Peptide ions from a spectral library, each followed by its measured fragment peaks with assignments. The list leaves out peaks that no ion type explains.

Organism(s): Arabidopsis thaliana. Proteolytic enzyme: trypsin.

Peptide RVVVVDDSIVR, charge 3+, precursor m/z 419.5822
[
mz[158.092]=0.31 (y1-NH3)
mz[175.118]=1.00 (y1)
mz[274.188]=0.17 (y2)
mz[355.246]=0.33 (b3)
mz[387.273]=0.19 (y3)
mz[402.212]=0.14 (y7(2+))
mz[426.318]=0.38 (a4)
mz[454.313]=0.84 (b4)
mz[474.304]=0.33 (y4)
mz[525.386]=0.11 (a5)
mz[553.382]=0.21 (b5)
mz[589.330]=0.30 (y5)
mz[686.352]=0.13 (y6-H2O)
mz[704.357]=0.49 (y6)
]
Assignment confidence: almost certain

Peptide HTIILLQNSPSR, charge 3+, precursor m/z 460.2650
[
mz[175.118]=0.19 (y1)
mz[185.092]=0.06 (int SP)
mz[202.083]=0.05 (int NS)
mz[239.113]=0.23 (b2)
mz[242.150]=0.10 (int LQ)
mz[335.667]=0.13 (y6-H2O(2+))
mz[342.177]=0.15 (y3-NH3)
mz[344.672]=0.06 (y6(2+))
mz[352.198]=0.24 (b3)
mz[359.204]=0.59 (y3)
mz[446.237]=0.41 (y4)
mz[465.283]=0.76 (b4)
mz[542.268]=0.09 (y5-H2O)
mz[543.250]=0.14 (y5-NH3)
mz[550.369]=0.12 (a5)
mz[560.278]=1.00 (y5)
mz[560.359]=0.21 (b5-H2O)
mz[578.366]=0.95 (b5)
mz[671.312]=0.42 (y6-NH3)
mz[673.437]=0.10 (b6-H2O)
mz[688.335]=0.49 (y6)
mz[691.451]=0.24 (b6)
]
Assignment confidence: almost certain

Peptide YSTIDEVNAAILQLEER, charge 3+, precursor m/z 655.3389
[
mz[175.119]=0.10 (y1)
mz[433.203]=0.18 (y3)
mz[546.288]=0.38 (y4)
mz[674.344]=0.64 (y5)
mz[709.314]=0.14 (b6)
mz[787.433]=1.00 (y6)
mz[900.519]=0.41 (y7)
mz[971.542]=0.24 (y8)
]
Assignment confidence: almost certain

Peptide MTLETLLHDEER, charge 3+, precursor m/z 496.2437
[
mz[175.118]=0.30 (y1)
mz[187.144]=0.50 (int TL-CO)
mz[197.128]=0.17 (int TL-H2O)
mz[205.100]=0.51 (a2)
mz[215.084]=0.19 (b2-H2O)
mz[215.139]=0.40 (int TL)
mz[233.095]=0.34 (b2)
mz[243.135]=0.17 (int LE)
mz[304.162]=0.27 (y2)
mz[326.170]=0.20 (int TLE-H2O)
mz[328.171]=0.12 (b3-H2O)
mz[343.146]=0.22 (y5(2+))
mz[344.181]=0.18 (int TLE)
mz[433.206]=0.21 (y3)
mz[456.230]=0.19 (y7(2+))
mz[490.248]=0.12 (prec-H2O(3+))
mz[506.754]=0.54 (y8(2+))
mz[548.232]=0.30 (y4)
mz[562.270]=0.37 (y9-H2O(2+))
mz[571.278]=0.57 (y9(2+))
mz[627.821]=0.96 (y10(2+))
mz[669.335]=0.16 (y11-H2O(2+))
mz[678.343]=0.75 (y11(2+))
mz[685.289]=1.00 (y5)
mz[798.374]=0.62 (y6)
mz[911.458]=0.30 (y7)
mz[1012.505]=0.31 (y8)
]
Assignment confidence: almost certain